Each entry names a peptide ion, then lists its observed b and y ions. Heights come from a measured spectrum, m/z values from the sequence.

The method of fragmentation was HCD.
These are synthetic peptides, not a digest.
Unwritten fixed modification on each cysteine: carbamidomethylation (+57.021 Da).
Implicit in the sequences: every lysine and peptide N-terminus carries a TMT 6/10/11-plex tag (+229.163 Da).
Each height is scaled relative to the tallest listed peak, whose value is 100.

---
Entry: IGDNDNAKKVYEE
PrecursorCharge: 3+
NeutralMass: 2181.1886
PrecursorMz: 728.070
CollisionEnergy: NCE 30
peakList:
  343.254: 14  # b1
  400.276: 5  # b2
  515.303: 74  # b3
  627.379: 5  # y6(2+)
  629.346: 3  # b4
  643.859: 7  # b8(2+)
  662.897: 12  # y7(2+)
  719.919: 99  # y8(2+)
  744.373: 42  # b5
  777.432: 6  # y9(2+)
  834.454: 100  # y10(2+)
  858.415: 3  # b6
  891.967: 4  # y11(2+)
  896.493: 3  # y5
  920.478: 20  # y12(2+)

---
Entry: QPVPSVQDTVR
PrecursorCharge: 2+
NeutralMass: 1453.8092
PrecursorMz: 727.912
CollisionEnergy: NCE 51
peakList:
  175.119: 81  # y1
  274.187: 13  # y2
  358.229: 100  # b1
  375.235: 46  # y3
  455.282: 21  # b2
  490.262: 5  # y4
  554.350: 25  # b3
  618.321: 3  # y5
  717.389: 3  # y6
  738.435: 7  # b5
  804.421: 5  # y7
  901.474: 8  # y8
  1097.595: 4  # y10

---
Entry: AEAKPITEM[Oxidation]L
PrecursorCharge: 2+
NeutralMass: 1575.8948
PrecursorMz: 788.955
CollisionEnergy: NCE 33
peakList:
  132.102: 1  # y1
  279.137: 13  # y2
  301.207: 18  # b1
  408.180: 2  # y3
  430.250: 19  # b2
  478.302: 5  # b5(2+)
  501.287: 10  # b3
  509.228: 3  # y4
  534.845: 47  # b6(2+)
  585.368: 37  # b7(2+)
  649.890: 100  # b8(2+)
  719.364: 14  # y6
  723.407: 34  # b9(2+)
  858.545: 25  # b4
  1068.682: 6  # b6
  1076.622: 2  # y7
  1147.659: 3  # y8
  1169.729: 2  # b7
  1276.702: 2  # y9
  1298.772: 3  # b8

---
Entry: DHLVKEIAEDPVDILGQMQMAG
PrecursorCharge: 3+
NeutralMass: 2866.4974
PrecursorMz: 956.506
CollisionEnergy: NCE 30
peakList:
  147.076: 3  # y2
  278.117: 5  # y3
  345.197: 7  # b1
  406.175: 3  # y4
  482.256: 2  # b2
  526.337: 3  # b5(2+)
  537.216: 2  # y5
  590.858: 6  # b6(2+)
  595.340: 3  # b3
  647.400: 12  # b7(2+)
  682.919: 11  # b8(2+)
  694.409: 2  # b4
  747.440: 14  # b9(2+)
  804.953: 75  # b10(2+)
  853.480: 4  # b11(2+)
  903.014: 15  # b12(2+)
  960.528: 100  # b13(2+)
  1017.070: 42  # b14(2+)
  1073.612: 20  # b15(2+)
  1102.122: 12  # b16(2+)
  1166.152: 12  # b17(2+)
  1231.672: 3  # b18(2+)
  1293.793: 1  # b7
  1295.701: 1  # b19(2+)
  1608.900: 3  # b10

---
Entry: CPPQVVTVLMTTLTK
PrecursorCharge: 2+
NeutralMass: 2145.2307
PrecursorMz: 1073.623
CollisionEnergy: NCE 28
peakList:
  376.276: 21  # y1
  390.201: 50  # b1
  477.323: 10  # y2
  487.254: 4  # b2
  590.407: 6  # y3
  691.455: 7  # y4
  712.365: 5  # b4
  792.503: 8  # y5
  811.433: 9  # b5
  879.026: 100  # y14(2+)
  910.502: 10  # b6
  923.543: 9  # y6
  1011.549: 4  # b7
  1036.627: 15  # y7
  1110.618: 7  # b8
  1135.696: 5  # y8
  1223.702: 5  # b9
  1236.744: 14  # y9
  1335.812: 11  # y10
  1354.742: 4  # b10
  1434.880: 4  # y11
  1455.790: 3  # b11
  1556.838: 2  # b12
  1562.939: 2  # y12
  1659.992: 3  # y13
  1757.044: 24  # y14
  1770.969: 3  # b14

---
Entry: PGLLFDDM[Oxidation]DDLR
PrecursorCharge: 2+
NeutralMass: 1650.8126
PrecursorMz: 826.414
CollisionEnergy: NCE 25
peakList:
  175.119: 9  # y1
  288.203: 100  # y2
  384.244: 3  # b2
  403.230: 16  # y3
  497.328: 11  # b3
  610.413: 10  # b4
  665.292: 14  # y5
  757.481: 5  # b5
  780.319: 15  # y6
  872.508: 18  # b6
  895.346: 1  # y7
  987.535: 15  # b7
  1042.415: 2  # y8
  1155.499: 3  # y9
  1249.597: 3  # b9
  1364.624: 12  # b10

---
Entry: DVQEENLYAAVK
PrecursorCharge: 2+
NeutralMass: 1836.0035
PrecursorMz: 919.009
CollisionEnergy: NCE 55
peakList:
  345.197: 100  # b1
  376.276: 7  # y1
  444.266: 18  # b2
  475.344: 1  # y2
  572.324: 13  # b3
  701.367: 7  # b4
  830.409: 3  # b5
  944.452: 2  # b6

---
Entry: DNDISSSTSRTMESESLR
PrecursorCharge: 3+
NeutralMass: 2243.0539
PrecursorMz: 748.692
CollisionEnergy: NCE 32
peakList:
  175.119: 71  # y1
  345.197: 14  # b1
  375.235: 43  # y3
  574.267: 100  # b3
  591.310: 43  # y5
  646.818: 14  # b10(2+)
  687.351: 29  # b4
  720.352: 14  # y6
  827.383: 43  # b13(2+)
  835.904: 86  # y15(2+)
  851.393: 14  # y7
  935.420: 43  # b15(2+)
  950.439: 14  # y17(2+)
  952.440: 29  # y8
  978.936: 43  # b16(2+)
  1035.478: 29  # b17(2+)

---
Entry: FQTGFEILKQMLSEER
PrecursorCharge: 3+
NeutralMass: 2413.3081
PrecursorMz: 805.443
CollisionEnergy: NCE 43
peakList:
  175.119: 100  # y1
  304.162: 88  # y2
  377.239: 58  # b1
  433.204: 6  # y3
  505.297: 32  # b2
  520.236: 12  # y4
  606.345: 11  # b3
  625.342: 5  # y8(2+)
  633.320: 8  # y5
  663.366: 22  # b4
  681.884: 4  # y9(2+)
  738.426: 6  # y10(2+)
  761.955: 13  # b9(2+)
  764.361: 10  # y6
  802.948: 1  # y11(2+)
  810.435: 14  # b5
  825.985: 13  # b10(2+)
  891.505: 5  # b11(2+)
  892.419: 9  # y7
  904.993: 3  # y13(2+)
  939.477: 30  # b6
  948.047: 2  # b12(2+)
  955.516: 4  # y14(2+)
  991.563: 1  # b13(2+)
  1052.561: 10  # b7
  1056.084: 1  # b14(2+)
  1120.605: 4  # b15(2+)
  1165.646: 5  # b8
  1249.677: 3  # y8
  1362.761: 2  # y9